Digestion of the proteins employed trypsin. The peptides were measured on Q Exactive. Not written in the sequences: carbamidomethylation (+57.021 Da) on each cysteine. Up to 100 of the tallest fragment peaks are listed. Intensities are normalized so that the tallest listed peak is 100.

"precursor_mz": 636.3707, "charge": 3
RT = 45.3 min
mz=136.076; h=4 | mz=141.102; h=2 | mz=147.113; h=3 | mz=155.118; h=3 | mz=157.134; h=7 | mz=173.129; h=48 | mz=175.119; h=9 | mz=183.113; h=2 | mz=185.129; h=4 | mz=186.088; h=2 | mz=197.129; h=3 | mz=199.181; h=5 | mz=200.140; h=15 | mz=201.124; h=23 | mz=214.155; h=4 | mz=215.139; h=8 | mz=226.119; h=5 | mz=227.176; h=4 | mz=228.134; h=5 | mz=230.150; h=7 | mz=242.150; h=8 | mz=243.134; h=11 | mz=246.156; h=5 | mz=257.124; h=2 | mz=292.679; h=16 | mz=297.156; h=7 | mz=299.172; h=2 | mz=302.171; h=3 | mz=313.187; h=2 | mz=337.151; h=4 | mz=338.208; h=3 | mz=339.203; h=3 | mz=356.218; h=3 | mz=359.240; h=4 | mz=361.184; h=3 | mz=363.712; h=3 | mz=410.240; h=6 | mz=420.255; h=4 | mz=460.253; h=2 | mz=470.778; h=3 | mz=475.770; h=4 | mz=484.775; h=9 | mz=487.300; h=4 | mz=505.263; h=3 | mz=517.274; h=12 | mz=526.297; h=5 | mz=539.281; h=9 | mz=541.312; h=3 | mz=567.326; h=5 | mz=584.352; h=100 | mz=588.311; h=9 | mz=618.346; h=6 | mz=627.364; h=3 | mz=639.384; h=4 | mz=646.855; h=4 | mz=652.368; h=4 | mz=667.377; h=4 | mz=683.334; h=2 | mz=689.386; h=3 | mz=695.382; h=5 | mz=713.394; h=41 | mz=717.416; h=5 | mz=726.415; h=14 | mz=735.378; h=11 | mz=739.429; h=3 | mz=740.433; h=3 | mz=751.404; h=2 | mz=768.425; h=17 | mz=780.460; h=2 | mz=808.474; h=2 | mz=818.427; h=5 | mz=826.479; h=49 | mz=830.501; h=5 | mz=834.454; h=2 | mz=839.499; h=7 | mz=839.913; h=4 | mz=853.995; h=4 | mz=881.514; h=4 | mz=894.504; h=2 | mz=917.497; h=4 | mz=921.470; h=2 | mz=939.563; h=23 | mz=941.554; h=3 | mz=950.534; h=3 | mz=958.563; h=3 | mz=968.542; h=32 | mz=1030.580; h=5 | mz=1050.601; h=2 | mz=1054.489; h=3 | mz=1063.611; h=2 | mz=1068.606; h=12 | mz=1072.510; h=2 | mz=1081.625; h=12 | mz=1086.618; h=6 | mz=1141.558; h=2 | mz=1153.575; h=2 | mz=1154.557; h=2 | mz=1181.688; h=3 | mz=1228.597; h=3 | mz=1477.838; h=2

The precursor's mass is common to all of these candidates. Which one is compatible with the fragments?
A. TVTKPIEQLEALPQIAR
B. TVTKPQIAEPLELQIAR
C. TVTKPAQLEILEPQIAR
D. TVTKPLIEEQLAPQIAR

Candidate C: TVTKPAQLEILEPQIAR.

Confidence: 0.99
Fragment annotation:
y5	584.352
y7	826.479
a2	173.129
y6	713.394
b9	968.542
b2	201.124
y8	939.563
y5++	292.679
b7	726.415
y9	1068.606
b10	1081.625
int(LE)	243.134
int(PAQLE)	539.281
b9++	484.775
y1	175.119
int(LE-CO)	215.139
int(QL)	242.150
int(IA-CO)	157.134
b8	839.499
int(TK)	230.150
int(PAQ)	297.156
int(PAQL)	410.240
y2	246.156
y6-H2O	695.382
int(PQ)	226.119
int(IL-CO)	199.181
y5-NH3	567.326
y9-NH3++	526.297
int(IL)	227.176
b8++	420.255
y15++	853.995
int(PAQLEI)	652.368
y4	487.300
int(QL-CO)	214.155
y3	359.240
int(IA)	185.129
b9-H2O++	475.770
y10	1181.688
b7++	363.712
b9-H2O	950.534
int(PQI)	339.203
b10++	541.312
int(LEI)	356.218
y13++	739.429
int(LEI-H2O)	338.208
b3	302.171
b2-H2O	183.113
y13	1477.838
int(AQL)	313.187
b10-H2O	1063.611
y7-H2O	808.474
y9-H2O	1050.601